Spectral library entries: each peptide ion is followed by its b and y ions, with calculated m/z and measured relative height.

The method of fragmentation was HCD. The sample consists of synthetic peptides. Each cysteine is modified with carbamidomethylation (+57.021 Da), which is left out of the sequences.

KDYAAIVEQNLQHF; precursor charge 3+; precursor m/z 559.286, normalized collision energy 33
(166.086 599) y1
(244.129 130) b2
(272.648 20) y4++
(275.137 10) b5++
(303.145 689) y2
(393.698 40) y6++
(407.193 50) b3
(431.204 130) y3
(478.230 80) b4
(544.288 210) y4
(549.267 629) b5
(658.331 260) y5
(662.351 999) b6
(761.419 290) b7
(786.389 120) y6
(890.462 50) b8
(915.432 190) y7
(1014.500 30) y8

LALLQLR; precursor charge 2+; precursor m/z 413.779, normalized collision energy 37
(175.119 430) y1
(185.128 579) b2
(288.203 160) y2
(298.213 100) b3
(416.262 480) y3
(529.346 869) y4
(539.355 10) b5
(642.430 999) y5
(713.467 769) y6

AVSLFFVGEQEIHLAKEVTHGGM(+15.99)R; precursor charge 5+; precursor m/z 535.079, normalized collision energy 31
(171.113 258) b2
(175.119 43) y1
(258.145 97) b3
(287.132 86) y5++
(337.656 64) y6++
(371.229 43) b4
(379.176 21) y3
(387.190 64) y7++
(436.197 150) y4
(451.235 54) y12+++
(451.711 43) y8++
(488.930 43) y13+++
(515.759 54) y9++
(518.297 107) b5
(531.944 43) y14+++
(551.277 107) y10++
(573.256 118) y5
(574.630 140) y15+++
(607.819 129) y11++
(617.644 64) y16+++
(636.651 999) y17+++
(665.366 86) b6
(669.674 451) y18+++
(674.304 129) y6
(676.349 258) y12++
(718.697 150) y19+++
(732.891 118) y13++
(767.720 21) y20+++
(773.372 54) y7
(797.412 97) y14++
(821.435 32) b15++
(861.441 86) y15++
(902.415 43) y8
(925.963 32) y16++
(954.473 301) y17++
(1004.007 86) y18++
(1030.510 32) y9
(1101.547 43) y10
(1351.690 21) y12

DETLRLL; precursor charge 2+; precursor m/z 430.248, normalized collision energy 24
(132.102 80) y1
(245.077 519) b2
(245.186 60) y2
(308.158 20) b5++
(308.213 50) y5++
(346.124 90) b3
(364.701 10) b6++
(401.287 170) y3
(514.371 290) y4
(615.310 70) b5
(615.419 999) y5
(728.394 50) b6

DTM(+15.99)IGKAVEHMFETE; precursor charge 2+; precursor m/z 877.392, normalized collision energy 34
(148.060 270) y1
(217.082 170) b2
(249.108 460) y2
(364.117 719) b3
(477.201 120) b4
(481.237 20) b9++
(525.219 100) y4
(534.223 80) b5
(549.766 999) b10++
(610.784 20) y10++
(615.286 430) b11++
(639.295 20) y11++
(656.260 50) y5
(688.820 220) b12++
(695.837 100) y12++
(733.355 100) b7
(753.342 480) b13++
(769.355 40) y13++
(793.319 210) y6
(803.866 130) b14++
(819.879 60) y14++
(832.423 110) b8
(922.361 70) y7
(961.466 240) b9
(1021.430 60) y8
(1092.467 130) y9
(1098.525 150) b10
(1220.562 60) y10
(1229.565 80) b11
(1277.583 210) y11
(1376.634 20) b12
(1390.667 60) y12

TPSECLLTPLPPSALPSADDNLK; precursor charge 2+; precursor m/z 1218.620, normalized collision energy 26
(147.113 10) y1
(199.108 20) b2
(415.182 30) b4
(489.267 50) y4
(575.213 70) b5
(604.294 30) y5
(662.841 50) y13++
(688.297 160) b6
(801.381 320) b7
(859.416 420) y8
(902.429 330) b8
(972.500 100) y9
(1043.537 30) y10
(1112.566 360) b10
(1130.569 20) y11
(1209.618 100) b11
(1227.622 70) y12
(1306.671 50) b12
(1324.674 999) y13
(1393.703 30) b13
(1437.758 30) y14
(1464.740 30) b14
(1534.811 849) y15
(1577.824 60) b15
(1635.859 260) y16
(1748.943 90) y17

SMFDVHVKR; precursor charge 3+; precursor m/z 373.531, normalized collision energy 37
(175.119 869) y1
(219.080 40) b2
(270.174 999) y4++
(303.214 410) y2
(319.708 240) y5++
(377.222 130) y6++
(402.282 899) y3
(450.756 100) y7++
(539.341 779) y4
(638.410 350) y5
(753.437 340) y6
(900.505 40) y7

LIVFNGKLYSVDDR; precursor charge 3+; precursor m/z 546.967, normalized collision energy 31
(175.119 200) y1
(227.175 639) b2
(290.146 490) y2
(326.244 70) b3
(405.173 90) y3
(498.261 50) y8++
(504.241 60) y4
(526.772 80) y9++
(583.794 300) y10++
(591.273 250) y5
(657.328 490) y11++
(706.862 999) y12++
(754.337 300) y6
(763.404 130) y13++
(772.472 10) b7
(867.421 270) y7
(885.556 10) b8
(995.516 30) y8
(1052.537 70) y9
(1166.580 70) y10

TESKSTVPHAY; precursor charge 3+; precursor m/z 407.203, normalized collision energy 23
(182.081 80) y1
(231.098 260) b2
(244.119 60) y4++
(253.118 100) y2
(293.653 20) y5++
(317.656 40) b6++
(367.190 50) b7++
(390.177 70) y3
(446.225 20) b4
(451.740 40) y8++
(484.246 110) b9++
(487.230 999) y4
(495.256 809) y9++
(519.764 50) b10++
(533.257 30) b5
(559.777 360) y10++
(586.298 80) y5
(634.304 220) b6
(687.346 40) y6
(733.373 30) b7
(774.378 170) y7
(830.425 20) b8

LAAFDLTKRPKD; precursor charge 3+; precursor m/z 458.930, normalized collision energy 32
(134.045 130) y1
(185.128 350) b2
(256.166 20) b3
(262.140 20) y2
(359.193 120) y3
(372.722 30) y6++
(429.264 210) y7++
(486.777 230) y8++
(515.294 160) y4
(518.261 30) b5
(557.324 140) b10++
(560.311 509) y9++
(595.830 949) y10++
(631.345 999) b6
(643.389 190) y5
(744.436 360) y6
(857.520 190) y7
(972.547 220) y8
(1119.616 50) y9

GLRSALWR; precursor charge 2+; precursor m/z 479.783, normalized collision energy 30
(171.113 220) b2
(175.119 999) y1
(327.214 203) b3
(361.198 169) y2
(394.730 85) y6++
(414.246 34) b4
(451.272 34) y7++
(474.282 152) y3
(485.283 119) b5
(545.319 237) y4
(598.367 813) b6
(632.352 728) y5
(784.446 525) b7

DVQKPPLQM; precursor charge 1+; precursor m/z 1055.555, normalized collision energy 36
(215.103 60) b2
(278.117 40) y2
(343.161 50) b3
(488.254 90) y4
(568.309 80) b5
(585.307 999) y5
(713.401 40) y6

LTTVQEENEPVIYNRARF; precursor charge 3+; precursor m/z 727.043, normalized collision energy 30
(166.086 10) y1
(215.139 140) b2
(316.187 50) b3
(393.224 10) y3
(413.720 20) y6++
(415.255 30) b4
(470.262 20) y7++
(543.314 10) b5
(568.322 230) y9++
(632.844 60) y10++
(672.356 20) b6
(689.865 210) y11++
(754.386 340) y12++
(801.399 30) b7
(818.908 659) y13++
(882.937 999) y14++
(915.442 30) b8
(932.471 340) y15++
(982.995 400) y16++
(1033.519 100) y17++
(1135.637 10) y9

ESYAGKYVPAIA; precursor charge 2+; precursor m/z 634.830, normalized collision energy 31
(203.139 689) y2
(217.082 140) b2
(274.176 30) y3
(371.229 649) y4
(380.145 100) b3
(449.719 30) b8++
(451.182 50) b4
(498.245 130) b9++
(533.764 40) b10++
(799.362 220) b7
(818.477 100) y8
(889.514 90) y9
(898.430 629) b8
(995.483 30) b9
(1052.578 30) y10
(1066.520 999) b10